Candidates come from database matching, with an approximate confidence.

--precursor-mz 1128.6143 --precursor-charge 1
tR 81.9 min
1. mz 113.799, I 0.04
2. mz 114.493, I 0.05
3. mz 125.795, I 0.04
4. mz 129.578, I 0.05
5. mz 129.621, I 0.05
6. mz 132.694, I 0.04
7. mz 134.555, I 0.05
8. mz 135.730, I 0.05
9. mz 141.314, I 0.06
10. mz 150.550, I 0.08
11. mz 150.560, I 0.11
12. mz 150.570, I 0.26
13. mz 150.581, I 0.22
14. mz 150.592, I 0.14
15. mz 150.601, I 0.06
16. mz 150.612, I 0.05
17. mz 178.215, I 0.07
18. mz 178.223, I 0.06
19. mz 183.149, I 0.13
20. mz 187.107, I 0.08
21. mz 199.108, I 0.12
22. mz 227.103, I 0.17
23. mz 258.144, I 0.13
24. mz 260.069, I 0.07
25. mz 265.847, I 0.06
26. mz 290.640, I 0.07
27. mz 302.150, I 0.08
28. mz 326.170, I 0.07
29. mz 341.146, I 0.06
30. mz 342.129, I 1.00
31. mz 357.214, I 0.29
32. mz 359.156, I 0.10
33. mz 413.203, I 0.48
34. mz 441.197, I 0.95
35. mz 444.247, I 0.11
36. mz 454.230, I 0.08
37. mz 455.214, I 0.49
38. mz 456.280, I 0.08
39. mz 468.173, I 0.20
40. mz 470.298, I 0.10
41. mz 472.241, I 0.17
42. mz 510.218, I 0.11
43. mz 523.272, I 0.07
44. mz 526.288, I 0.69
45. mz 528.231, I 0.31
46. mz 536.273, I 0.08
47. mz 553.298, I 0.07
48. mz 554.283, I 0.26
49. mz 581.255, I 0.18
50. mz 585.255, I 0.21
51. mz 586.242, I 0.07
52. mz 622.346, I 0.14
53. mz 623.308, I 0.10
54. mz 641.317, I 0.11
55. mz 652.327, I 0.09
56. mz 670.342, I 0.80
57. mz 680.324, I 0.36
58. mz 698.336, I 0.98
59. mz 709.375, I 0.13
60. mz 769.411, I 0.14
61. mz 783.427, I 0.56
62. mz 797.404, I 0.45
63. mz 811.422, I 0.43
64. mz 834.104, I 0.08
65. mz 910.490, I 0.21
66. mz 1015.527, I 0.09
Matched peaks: 1015.527 = y10 | 455.214 = b4 | 554.283 = b5 +V | 641.317 = b6 +S | 698.336 = b7 +G | 811.422 = b8 +L | 910.490 = b9 +V | 470.298 = y5-H2O | 536.273 = b5-H2O | 623.308 = b6-H2O | 680.324 = b7-H2O | 183.149 = a2 | 526.288 = a5 | 670.342 = a7 | 783.427 = a8 | 258.144 = int. SGL | 342.129 = int. PED | 357.214 = int. VSGL | 359.156 = int. DVSG | 441.197 = int. PEDV | 528.231 = int. PEDVS | 585.255 = int. PEDVSG
Possible identities:
1) IPEDVSGLVSL (confidence 0.99)
Molecular formula: C50H85N11O18 | Precursor error: -0.3 ppm | Matched intensity: 63% | Bond coverage: 7 of 10 | From protein: Leucine-rich repeat protein SHOC-2 (SHOC2, Q9UQ13) | Residues: 417-427 | Organism: Homo sapiens | Precursor neutral mass: 1127.607 Da

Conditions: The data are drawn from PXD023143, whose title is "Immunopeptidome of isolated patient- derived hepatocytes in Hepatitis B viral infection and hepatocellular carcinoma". Sample organism: Homo sapiens. Conditions of this sample: extract: HLA-I bound peptides (immunoprecipitation). The spectra come from peptides that were not subjected to protease digestion. Acquired on Orbitrap Fusion Lumos with HCD.